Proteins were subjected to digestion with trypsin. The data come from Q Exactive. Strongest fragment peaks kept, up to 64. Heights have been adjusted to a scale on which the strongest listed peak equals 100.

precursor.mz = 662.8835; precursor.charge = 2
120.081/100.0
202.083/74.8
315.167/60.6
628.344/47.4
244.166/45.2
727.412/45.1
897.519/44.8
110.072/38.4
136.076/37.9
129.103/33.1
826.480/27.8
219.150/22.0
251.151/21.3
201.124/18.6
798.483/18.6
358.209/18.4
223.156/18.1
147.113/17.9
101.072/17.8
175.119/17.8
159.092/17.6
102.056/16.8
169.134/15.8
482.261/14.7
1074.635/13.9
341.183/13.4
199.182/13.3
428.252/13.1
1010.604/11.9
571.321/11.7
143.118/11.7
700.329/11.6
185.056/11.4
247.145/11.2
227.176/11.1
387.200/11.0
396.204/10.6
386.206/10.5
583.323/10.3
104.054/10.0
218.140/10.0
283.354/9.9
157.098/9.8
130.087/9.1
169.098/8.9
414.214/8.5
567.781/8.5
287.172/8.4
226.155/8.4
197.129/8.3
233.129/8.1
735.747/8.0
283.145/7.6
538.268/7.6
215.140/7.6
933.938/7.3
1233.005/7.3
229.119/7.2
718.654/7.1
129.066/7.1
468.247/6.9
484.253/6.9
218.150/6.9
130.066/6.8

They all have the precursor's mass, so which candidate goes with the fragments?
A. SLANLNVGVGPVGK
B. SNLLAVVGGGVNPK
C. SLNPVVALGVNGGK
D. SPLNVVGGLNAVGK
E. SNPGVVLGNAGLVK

Answer: B, SNLLAVVGGGVNPK. Count the b and y ions that match: 4 for A, 12 for B, 5 for C, 2 for D and 2 for E.

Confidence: 99%
Annotated peaks: 129.10: y1-18 | 130.09: y1-17 | 147.11: y1 | 157.10: internal VG | 185.06: b2-17 | 199.18: internal LL-28 | 202.08: b2 | 226.16: y2-18 | 227.18: internal LL | 244.17: y2 | 287.17: a3 | 315.17: b3 | 341.18: y3-17 | 358.21: y3 | 428.25: b4 | 482.26: b5-17 | 571.32: y6 | 628.34: y7 | 727.41: y8 | 826.48: y9 | 897.52: y10 | 1010.60: y11